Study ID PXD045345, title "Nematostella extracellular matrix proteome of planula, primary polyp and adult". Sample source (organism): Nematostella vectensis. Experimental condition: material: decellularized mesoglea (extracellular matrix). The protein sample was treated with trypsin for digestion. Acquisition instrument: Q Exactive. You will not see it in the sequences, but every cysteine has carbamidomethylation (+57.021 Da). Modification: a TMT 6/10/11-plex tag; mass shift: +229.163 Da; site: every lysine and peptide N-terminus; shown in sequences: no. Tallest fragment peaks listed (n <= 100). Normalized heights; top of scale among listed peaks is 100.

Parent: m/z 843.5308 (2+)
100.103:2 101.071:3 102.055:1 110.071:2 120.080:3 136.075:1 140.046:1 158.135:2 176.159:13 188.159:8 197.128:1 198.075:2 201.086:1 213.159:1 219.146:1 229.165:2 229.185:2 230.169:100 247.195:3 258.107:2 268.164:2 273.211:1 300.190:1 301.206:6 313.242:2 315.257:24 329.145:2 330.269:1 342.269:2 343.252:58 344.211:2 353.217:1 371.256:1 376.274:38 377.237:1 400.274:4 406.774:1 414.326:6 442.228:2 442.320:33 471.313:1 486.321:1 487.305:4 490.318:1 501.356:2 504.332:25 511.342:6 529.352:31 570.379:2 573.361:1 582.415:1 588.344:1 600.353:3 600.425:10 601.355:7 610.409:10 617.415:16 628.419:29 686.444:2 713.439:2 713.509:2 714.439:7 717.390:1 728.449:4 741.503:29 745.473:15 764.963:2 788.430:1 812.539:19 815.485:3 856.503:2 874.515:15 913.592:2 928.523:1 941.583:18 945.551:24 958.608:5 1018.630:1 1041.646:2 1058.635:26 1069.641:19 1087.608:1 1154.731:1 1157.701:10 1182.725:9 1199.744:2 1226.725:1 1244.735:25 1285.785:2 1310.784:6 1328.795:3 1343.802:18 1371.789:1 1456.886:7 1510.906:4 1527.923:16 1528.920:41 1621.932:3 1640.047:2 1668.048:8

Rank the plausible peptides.
- LVSVLAEQLQK [0.99]

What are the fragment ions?
| m/z | ion |
|---|---|
| 101.071 | imm. Q |
| 102.055 | imm. E |
| 201.086 | int. AE |
| 213.159 | int. VL |
| 230.169 | intact tag |
| 258.107 | int. EQ |
| 300.190 | int. SVL |
| 315.257 | a1 |
| 329.145 | int. AEQ |
| 343.252 | b1 |
| 376.274 | y1 |
| 414.326 | a2 |
| 442.228 | int. LAEQ |
| 442.320 | b2 |
| 486.321 | y2-18 |
| 487.305 | y2-17 |
| 501.356 | a3 |
| 504.332 | y2 |
| 511.342 | b3-18 |
| 529.352 | b3 |
| 600.425 | a4 |
| 610.409 | b4-18 |
| 617.415 | y3 |
| 628.419 | b4 |
| 713.509 | a5 |
| 728.449 | y4-17 |
| 741.503 | b5 |
| 745.473 | y4 |
| 812.539 | b6 |
| 856.503 | y5-18 |
| 874.515 | y5 |
| 913.592 | a7 |
| 928.523 | y6-17 |
| 941.583 | b7 |
| 945.551 | y6 |
| 1041.646 | a8 |
| 1058.635 | y7 |
| 1069.641 | b8 |
| 1154.731 | a9 |
| 1157.701 | y8 |
| 1182.725 | b9 |
| 1226.725 | y9-18 |
| 1244.735 | y9 |
| 1310.784 | b10 |
| 1343.802 | y10 |

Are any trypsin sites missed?
There are none.

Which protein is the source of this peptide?
MMS19 nucleotide excision repair protein (NEMVEDRAFT_v1g212030, A7SGP8), residues 393 to 403.

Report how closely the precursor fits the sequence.
Expected m/z 843.5319; deviation -1.3 ppm.

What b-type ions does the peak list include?
b1, b2, b3, b4, b5, b6, b7, b8, b9 and b10.